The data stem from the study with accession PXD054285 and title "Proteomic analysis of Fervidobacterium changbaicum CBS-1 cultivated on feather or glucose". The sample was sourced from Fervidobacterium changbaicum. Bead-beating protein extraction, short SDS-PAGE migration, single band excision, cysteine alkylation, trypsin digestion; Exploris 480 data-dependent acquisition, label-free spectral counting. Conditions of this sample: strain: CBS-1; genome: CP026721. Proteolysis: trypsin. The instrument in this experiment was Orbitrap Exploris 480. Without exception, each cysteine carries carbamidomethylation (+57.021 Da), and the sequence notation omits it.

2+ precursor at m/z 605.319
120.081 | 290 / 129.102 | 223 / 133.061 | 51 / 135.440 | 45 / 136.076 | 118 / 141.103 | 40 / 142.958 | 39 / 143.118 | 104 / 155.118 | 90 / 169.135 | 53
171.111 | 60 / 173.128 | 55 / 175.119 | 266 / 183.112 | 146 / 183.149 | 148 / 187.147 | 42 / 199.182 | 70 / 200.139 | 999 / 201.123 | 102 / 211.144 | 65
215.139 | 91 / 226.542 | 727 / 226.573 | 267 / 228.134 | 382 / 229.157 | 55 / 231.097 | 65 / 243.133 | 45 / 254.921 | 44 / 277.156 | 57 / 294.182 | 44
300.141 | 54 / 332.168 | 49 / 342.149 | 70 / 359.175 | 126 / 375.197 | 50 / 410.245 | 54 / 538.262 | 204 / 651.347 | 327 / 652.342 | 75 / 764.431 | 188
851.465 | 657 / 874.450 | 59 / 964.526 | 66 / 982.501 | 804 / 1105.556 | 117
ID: NLMSIIYAER
Certainty: 0.99
Modified residues: none; Chemical formula: C53H88N14O16S; Calculated monoisotopic mass: 1208.6223 Da; Bonds covered: 7 of 9; From protein: Guanylate kinase (gmk, A0ABX5QST0); Position in protein: 189-198; Species: Fervidobacterium changbaicum
What each peak is: 175.119 = y1; 375.197 = y3; 538.262 = y4; 651.347 = y5; 764.431 = y6; 851.465 = y7; 982.501 = y8; 228.134 = b2; 359.175 = b3; 342.149 = b3-NH3; 200.139 = a2; 173.128 = internal SI-CO; 183.112 = internal SI-H2O; 201.123 = internal SI; 277.156 = internal IY; 136.076 = imm Y